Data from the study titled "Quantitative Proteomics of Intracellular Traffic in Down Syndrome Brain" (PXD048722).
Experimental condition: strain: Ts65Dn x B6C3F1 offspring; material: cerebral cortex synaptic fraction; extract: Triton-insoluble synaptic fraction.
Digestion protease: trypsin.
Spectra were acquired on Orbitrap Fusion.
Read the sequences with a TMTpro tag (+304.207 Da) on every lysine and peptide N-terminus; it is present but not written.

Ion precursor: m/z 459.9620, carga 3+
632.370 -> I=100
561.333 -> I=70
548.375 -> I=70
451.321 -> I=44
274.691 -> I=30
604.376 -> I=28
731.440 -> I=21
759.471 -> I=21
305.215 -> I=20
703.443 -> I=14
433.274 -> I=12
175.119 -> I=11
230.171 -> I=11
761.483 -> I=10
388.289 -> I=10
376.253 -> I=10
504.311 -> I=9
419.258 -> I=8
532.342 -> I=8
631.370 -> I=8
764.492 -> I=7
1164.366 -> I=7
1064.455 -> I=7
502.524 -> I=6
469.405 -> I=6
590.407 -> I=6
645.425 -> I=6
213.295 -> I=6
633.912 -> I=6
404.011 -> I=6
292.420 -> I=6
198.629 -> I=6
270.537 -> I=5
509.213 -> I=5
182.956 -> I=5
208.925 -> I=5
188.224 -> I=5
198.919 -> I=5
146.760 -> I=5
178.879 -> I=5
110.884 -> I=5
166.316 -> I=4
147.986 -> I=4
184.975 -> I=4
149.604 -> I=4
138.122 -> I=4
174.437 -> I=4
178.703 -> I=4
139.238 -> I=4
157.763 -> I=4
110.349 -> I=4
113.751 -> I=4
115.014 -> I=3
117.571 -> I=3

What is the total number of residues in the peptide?
It contains 9 residues.

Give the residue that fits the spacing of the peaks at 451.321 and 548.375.
The residue matching the gap of 97.054 is proline (P), residue mass 97.053.

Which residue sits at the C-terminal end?
K = lysine.

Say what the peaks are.
ion	m/z
y2++	274.69
tag ion	305.22
b1	376.25
b2	433.27
y1	451.32
b3	504.31
y2	548.38
b4	561.33
a5	604.38
b5	632.37
a6	703.44
b6	731.44

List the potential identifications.
1) AGAGAVVPK (prob. 99%)

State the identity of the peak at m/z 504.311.
At m/z 504.311 the ion is b3, which denotes the first 3 residues (AGA), charge 1+.

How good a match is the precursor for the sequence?
We calculate m/z 459.9618, so the error is +0.4 ppm.

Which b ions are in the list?
b1, b2, b3, b4, b5 and b6.

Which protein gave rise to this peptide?
NADH dehydrogenase [ubiquinone] iron-sulfur protein 7, mitochondrial (Ndufs7, Q9DC70), residues 54 to 62.